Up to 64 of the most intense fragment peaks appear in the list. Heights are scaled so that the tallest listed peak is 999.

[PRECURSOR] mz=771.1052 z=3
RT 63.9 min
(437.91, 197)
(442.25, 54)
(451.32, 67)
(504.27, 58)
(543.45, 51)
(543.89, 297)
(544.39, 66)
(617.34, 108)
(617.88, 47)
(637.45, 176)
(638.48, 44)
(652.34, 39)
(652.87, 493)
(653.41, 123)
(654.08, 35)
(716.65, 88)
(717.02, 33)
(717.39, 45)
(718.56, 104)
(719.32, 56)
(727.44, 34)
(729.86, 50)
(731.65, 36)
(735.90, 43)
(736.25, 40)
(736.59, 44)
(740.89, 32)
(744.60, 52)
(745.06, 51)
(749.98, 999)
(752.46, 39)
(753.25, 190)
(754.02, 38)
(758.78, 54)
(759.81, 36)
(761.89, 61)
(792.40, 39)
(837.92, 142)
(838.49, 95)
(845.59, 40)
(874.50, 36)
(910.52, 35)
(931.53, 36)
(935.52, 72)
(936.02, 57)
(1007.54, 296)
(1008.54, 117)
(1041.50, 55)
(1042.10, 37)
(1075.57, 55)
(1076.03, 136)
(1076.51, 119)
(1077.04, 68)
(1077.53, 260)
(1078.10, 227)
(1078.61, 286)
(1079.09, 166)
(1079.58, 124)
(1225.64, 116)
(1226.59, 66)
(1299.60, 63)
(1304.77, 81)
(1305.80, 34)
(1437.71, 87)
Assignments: y1 = 451.32; y2 = 637.45; y3 = 752.46; y5 = 910.52; y6 = 1007.54; y6 2+ = 504.27; y7 = 1078.61; y8 = 1225.64; y10 = 1437.71; y11 2+ = 935.52; b1 = 442.25; b2 = 874.50; b2 2+ = 437.91; b4 2+ = 543.89; b5 2+ = 617.34; b6 = 1304.77; b6 2+ = 652.87; b8 2+ = 729.86; b10 2+ = 837.92; y2 M+1 = 638.48; y6 M+1 = 1008.54; y8 M+1 = 1226.59; b6 M+1 = 1305.80
ID: (tmtpro)-HK(tmtpro)PDFAPGTDWK(tmtpro)
Confidence: firm
PTMs: a TMTpro tag on the N-terminus, a TMTpro tag on K2 and a TMTpro tag on K12
Chemical formula: C89[13C]21H166N20[15N]6O27
Intensity explained: 43%
Cleavages seen: 10 of 11
Protein: D-alanyl-D-alanine carboxypeptidase (KY5_2768c, A0A291Q8D9)
Residues: 191-202
Organism: Streptomyces formicae
Order not fixed by the main ion series: P3-D4

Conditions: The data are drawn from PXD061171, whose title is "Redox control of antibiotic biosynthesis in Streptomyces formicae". Species: Streptomyces formicae. Recorded for this sample: material: whole-cell biomass; medium: SFM agar; time: 5 days growth. The proteins were cleaved with trypsin. Run on Orbitrap Eclipse, fragmented with CID. Expect fragment mass errors of up to 0.5 m/z.